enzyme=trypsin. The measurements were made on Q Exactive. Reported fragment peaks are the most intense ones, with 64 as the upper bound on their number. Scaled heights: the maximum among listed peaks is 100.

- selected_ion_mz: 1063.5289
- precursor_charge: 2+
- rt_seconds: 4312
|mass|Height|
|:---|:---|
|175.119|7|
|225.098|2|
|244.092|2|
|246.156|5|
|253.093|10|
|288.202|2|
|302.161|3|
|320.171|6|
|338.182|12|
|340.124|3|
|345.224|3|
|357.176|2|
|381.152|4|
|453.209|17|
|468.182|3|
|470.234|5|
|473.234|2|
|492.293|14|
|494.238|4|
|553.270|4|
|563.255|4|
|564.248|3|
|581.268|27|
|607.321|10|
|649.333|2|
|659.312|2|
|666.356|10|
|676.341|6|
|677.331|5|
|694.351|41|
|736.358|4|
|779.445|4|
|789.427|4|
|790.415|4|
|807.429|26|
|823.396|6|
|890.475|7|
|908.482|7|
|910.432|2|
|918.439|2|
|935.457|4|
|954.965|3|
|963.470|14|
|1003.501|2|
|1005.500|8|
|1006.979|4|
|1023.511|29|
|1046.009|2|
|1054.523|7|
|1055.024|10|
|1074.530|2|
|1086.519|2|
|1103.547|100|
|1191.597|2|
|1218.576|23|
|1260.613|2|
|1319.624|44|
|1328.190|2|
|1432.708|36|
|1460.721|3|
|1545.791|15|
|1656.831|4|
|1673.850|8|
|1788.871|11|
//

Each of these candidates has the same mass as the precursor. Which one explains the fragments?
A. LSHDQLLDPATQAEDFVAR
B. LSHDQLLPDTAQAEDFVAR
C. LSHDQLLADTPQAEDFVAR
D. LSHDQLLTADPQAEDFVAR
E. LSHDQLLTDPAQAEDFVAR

E fits best. Matched b and y ions by option: 20 for A, 20 for B, 20 for C, 22 for D and 24 for E.

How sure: 99%
Ions assigned: 175.12 y1; 225.10 int SH; 244.09 int DQ; 246.16 y2; 253.09 int HD; 320.17 b3-H2O; 338.18 b3; 340.12 int SHD; 345.22 y3; 357.18 int DQL; 381.15 int HDQ; 453.21 b4; 468.18 int SHDQ; 492.29 y4; 494.24 int HDQL; 553.27 a5; 563.26 b5-H2O; 581.27 b5; 607.32 y5; 666.36 a6; 676.34 b6-H2O; 677.33 b6-NH3; 694.35 b6; 736.36 y6; 779.45 a7; 789.43 b7-H2O; 790.42 b7-NH3; 807.43 b7; 890.48 b8-H2O; 908.48 b8; 918.44 y8-NH3; 935.46 y8; 954.97 y17-NH3^2; 963.47 y17^2; 1005.50 b9-H2O; 1006.98 y18^2; 1023.51 b9; 1054.52 parent-H2O^2; 1055.02 parent-NH3^2; 1086.52 y10-NH3; 1103.55 y10; 1191.60 b11; 1218.58 y11; 1319.62 y12; 1432.71 y13; 1545.79 y14; 1656.83 y15-NH3; 1673.85 y15; 1788.87 y16